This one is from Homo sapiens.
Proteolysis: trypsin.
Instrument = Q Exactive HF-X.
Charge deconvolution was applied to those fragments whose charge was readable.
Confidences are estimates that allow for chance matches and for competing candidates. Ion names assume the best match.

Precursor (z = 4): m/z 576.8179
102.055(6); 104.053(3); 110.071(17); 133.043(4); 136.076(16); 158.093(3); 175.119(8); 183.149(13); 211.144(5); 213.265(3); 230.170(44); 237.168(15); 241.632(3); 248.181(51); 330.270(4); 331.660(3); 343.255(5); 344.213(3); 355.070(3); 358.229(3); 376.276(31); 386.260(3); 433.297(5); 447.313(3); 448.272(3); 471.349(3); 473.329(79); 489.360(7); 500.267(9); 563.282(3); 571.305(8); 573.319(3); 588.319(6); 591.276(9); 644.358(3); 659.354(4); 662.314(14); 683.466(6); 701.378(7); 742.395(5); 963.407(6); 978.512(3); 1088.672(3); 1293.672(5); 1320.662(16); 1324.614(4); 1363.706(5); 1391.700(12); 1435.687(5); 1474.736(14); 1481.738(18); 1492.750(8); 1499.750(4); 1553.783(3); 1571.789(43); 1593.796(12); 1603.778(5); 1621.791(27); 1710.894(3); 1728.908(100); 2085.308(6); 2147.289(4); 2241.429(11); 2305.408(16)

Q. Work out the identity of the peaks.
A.
473.33	y2
230.17	intact tag
376.28	y1
1621.79	b11
1320.66	b8
237.17	y2^2
662.31	b4
1474.74	b10-18
1391.70	b9
1593.80	a11
591.28	b3
1492.75	b10
683.47	y4
102.06	immonium E
963.41	b7
588.32	int(DDK[TMT6plex])
1603.78	b11-18
1363.71	a9
133.04	immonium C(cam)
659.35	int(ADDK[TMT6plex])
448.27	y6-18^2
563.28	a3
344.21	b1

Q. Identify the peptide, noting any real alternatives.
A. [TMT6plex]-NSC[Carbamidomethyl]AADDK[TMT6plex]ATEPLPK[TMT6plex] (99%)

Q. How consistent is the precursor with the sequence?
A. With a calculated m/z of 576.8173, the error comes to +1.1 ppm.